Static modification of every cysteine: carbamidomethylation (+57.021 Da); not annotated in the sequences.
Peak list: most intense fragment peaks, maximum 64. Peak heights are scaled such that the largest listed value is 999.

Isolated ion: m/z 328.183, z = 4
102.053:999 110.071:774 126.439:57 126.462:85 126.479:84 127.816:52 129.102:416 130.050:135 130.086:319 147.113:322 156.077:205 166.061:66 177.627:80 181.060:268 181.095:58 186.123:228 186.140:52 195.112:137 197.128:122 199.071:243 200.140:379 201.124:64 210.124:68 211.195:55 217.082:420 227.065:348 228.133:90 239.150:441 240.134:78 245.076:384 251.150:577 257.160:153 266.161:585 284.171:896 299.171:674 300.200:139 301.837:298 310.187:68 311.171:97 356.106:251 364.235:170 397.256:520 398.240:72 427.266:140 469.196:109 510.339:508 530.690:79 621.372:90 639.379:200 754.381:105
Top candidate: GKAAVEDELLHK (confidence 99%)
PTMs: none | Explained intensity: 47% | Neutral mass: 1308.703 Da
Explained peaks: y1 = 147.113 | y2 = 284.171 | y3 = 397.256 | y4 = 510.339 | y5 = 639.379 | b2 = 186.123 | b3 = 257.160 | b5 = 427.266 | y1-H2O = 129.102 | y1-NH3 = 130.086 | y2-H2O = 266.161 | y5-H2O = 621.372 | b3-H2O = 239.150 | b3-NH3 = 240.134 | b4-H2O = 310.187 | b4-NH3 = 311.171 | internal LLH = 364.235 | imm(H) = 110.071

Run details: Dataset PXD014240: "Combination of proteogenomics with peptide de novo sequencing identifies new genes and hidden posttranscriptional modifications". Species sampled: Sordaria macrospora. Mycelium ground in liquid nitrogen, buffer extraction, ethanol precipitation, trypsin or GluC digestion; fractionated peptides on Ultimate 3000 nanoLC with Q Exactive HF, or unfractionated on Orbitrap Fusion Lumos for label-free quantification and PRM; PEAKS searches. The sample: strain: R19027 (wild type); genotype: wild type; genome: PRJNA391581; material: mycelium; time: 7 days; medium: BMM liquid medium; method: trypsin digestion, pH 8. Proteins were subjected to digestion with trypsin.